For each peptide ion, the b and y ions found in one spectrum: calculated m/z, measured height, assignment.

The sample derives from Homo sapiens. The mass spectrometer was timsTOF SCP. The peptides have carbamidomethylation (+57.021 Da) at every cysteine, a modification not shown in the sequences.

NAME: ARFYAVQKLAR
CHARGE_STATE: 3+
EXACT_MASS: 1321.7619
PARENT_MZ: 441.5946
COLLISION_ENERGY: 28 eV
m/z,I(rel),assignment
228.146,0.27,b2
246.156,0.37,y2
305.161,0.33,b5^2
359.240,0.96,y3
375.214,0.53,b3
487.335,0.59,y4
538.277,0.61,b4
609.314,1.00,b5
615.394,0.47,y5
708.383,0.41,b6
714.462,0.23,y6
785.499,0.05,y7
836.441,0.10,b7

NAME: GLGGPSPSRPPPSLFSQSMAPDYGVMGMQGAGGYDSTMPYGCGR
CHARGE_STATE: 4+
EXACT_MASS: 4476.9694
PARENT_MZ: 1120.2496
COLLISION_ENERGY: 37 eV
m/z,I(rel),assignment
355.158,1.00,y6^2
449.193,0.34,y4
612.256,0.37,y5
682.274,0.62,y12^2
709.309,0.75,y6
809.426,0.75,b9
831.934,0.87,b17^2
940.970,0.82,b19^2
976.488,0.45,b20^2

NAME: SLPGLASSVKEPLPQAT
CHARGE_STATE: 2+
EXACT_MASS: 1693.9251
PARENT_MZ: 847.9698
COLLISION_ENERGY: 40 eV
m/z,I(rel),assignment
355.198,0.32,b4
416.214,1.00,y4
468.282,0.29,b5
529.298,0.25,y5
539.319,0.19,b6
626.351,0.33,y6
755.393,0.05,y7
812.451,0.29,b9
883.488,0.15,y8
940.546,0.24,b10
982.557,0.12,y9
1156.621,0.11,y11
1227.658,0.12,y12

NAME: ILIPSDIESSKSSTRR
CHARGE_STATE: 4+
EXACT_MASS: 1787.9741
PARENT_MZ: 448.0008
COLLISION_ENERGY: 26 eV
m/z,I(rel),assignment
227.175,0.29,b2
432.268,0.31,y3
454.749,0.58,y8^2
519.270,0.72,y9^2
519.300,0.12,y4
575.812,1.00,y10^2
606.332,0.47,y5
633.326,0.48,y11^2
639.371,0.22,b6
676.842,0.54,y12^2
725.368,0.24,y13^2
734.427,0.22,y6
752.455,0.18,b7
908.491,0.18,y8

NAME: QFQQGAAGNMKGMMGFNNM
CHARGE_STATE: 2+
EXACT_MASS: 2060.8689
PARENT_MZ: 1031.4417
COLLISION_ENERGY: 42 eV
m/z,I(rel),assignment
378.144,0.30,y3
404.193,0.93,b3
525.213,0.81,y4
532.251,0.60,b4
582.234,0.71,y5
589.273,0.97,b5
660.310,1.00,b6
713.275,0.69,y6
731.347,0.36,b7
901.336,0.31,y8
1029.431,0.99,y9
1033.452,0.90,b10